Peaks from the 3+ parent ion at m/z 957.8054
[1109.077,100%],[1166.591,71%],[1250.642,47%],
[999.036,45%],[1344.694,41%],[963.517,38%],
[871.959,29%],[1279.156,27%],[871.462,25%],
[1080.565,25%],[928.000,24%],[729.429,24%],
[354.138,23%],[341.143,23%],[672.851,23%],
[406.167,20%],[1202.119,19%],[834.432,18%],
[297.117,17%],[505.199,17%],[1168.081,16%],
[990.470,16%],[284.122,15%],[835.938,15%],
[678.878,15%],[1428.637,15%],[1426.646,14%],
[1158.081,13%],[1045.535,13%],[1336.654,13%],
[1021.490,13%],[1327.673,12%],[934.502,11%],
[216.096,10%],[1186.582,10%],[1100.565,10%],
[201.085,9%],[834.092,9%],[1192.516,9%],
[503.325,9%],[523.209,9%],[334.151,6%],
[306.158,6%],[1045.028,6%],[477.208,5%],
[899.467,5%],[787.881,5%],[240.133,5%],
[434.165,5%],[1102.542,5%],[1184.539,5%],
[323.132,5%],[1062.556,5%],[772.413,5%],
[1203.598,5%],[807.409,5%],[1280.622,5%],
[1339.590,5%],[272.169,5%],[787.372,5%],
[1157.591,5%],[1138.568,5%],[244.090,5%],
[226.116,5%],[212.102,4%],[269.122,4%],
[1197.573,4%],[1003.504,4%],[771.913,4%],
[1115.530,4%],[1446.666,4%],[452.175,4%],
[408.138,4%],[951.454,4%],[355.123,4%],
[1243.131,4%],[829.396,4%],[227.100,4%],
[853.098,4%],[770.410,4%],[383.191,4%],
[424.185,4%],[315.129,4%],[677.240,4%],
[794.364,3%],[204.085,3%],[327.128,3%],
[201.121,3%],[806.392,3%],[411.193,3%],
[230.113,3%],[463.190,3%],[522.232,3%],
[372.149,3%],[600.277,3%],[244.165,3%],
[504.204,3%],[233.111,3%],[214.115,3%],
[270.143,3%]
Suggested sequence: EANGPADGYAAIAQADRLTQEPESIRK
Estimated confidence: 90%
Alternatives: -
Elemental formula: C121H195N37O44 | Monoisotopic mass: 2870.4159 Da | Bonds covered: 16 of 26
Peak labels: y4 (503.325), y6 (729.429), y11²⁺ (678.878), y13²⁺ (771.913), y14²⁺ (835.938), y15²⁺ (871.462), y16²⁺ (928.000), y17²⁺ (963.517), y18²⁺ (999.036), y19²⁺ (1080.565), y20²⁺ (1109.077), y21²⁺ (1166.591), y22²⁺ (1202.119), y23²⁺ (1250.642), y24²⁺ (1279.156), y24³⁺ (853.098), b2 (201.085), b3 (315.129), b4 (372.149), y20-NH3²⁺ (1100.565), y21-H2O²⁺ (1157.591), y21-NH3²⁺ (1158.081), b3-H2O (297.117), b4-H2O (354.138), b4-NH3 (355.123), b5-NH3 (452.175), b6-H2O (522.232), b6-NH3 (523.209), SI internal (201.121), TQ-H2O internal (212.102), GPA internal (226.116), EP internal (227.100), TQ internal (230.113), ADG internal (244.090), NGP internal (269.122), PAD internal (284.122), GPAD internal (341.143), PADGY internal (504.204), y13²⁺+i (772.413), y15²⁺+i (871.959)

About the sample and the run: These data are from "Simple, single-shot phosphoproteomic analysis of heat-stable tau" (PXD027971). Organisms in this study: Macaca mulatta and Rattus norvegicus. The sample: material: dorsolateral prefrontal cortex; time: 28.6 years of age; age group: aged; extract: heat-stable fraction, total lysate (unenriched). Digestion: trypsin. Acquisition instrument: Q Exactive.